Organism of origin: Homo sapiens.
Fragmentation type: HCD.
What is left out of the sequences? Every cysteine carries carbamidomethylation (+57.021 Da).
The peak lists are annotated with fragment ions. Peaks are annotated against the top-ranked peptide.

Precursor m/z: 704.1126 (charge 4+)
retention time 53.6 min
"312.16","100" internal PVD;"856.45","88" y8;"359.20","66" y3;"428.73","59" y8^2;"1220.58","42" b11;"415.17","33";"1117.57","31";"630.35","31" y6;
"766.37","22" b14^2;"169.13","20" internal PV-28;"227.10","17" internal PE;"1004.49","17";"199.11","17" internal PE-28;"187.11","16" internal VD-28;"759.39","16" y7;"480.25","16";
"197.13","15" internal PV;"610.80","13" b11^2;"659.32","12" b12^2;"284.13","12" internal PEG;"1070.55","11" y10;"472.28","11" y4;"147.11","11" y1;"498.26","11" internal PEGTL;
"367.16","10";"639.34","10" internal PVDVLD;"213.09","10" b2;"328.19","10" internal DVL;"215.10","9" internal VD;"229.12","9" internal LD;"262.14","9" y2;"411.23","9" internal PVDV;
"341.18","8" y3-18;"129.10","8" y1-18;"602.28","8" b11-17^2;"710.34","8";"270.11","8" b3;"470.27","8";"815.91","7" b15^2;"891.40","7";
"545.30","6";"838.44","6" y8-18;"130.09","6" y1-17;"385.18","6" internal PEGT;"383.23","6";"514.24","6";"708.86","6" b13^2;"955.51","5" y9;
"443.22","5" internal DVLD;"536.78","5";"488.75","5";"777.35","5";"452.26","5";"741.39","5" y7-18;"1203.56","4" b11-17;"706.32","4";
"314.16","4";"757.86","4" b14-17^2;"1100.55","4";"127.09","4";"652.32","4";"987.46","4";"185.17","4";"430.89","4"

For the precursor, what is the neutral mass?
2812.421 Da, obtained as 4 × (m/z − 1.00728).

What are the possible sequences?
PDGELHANLLCPVDVLDVPEGTLPDK
Confidence: confident, 99%

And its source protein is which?
Iduronate 2-sulfatase (IDS, P22304), residues 174 to 199.

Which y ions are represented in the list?
y1, y2, y3, y4, y6, y7, y8, y9 and y10.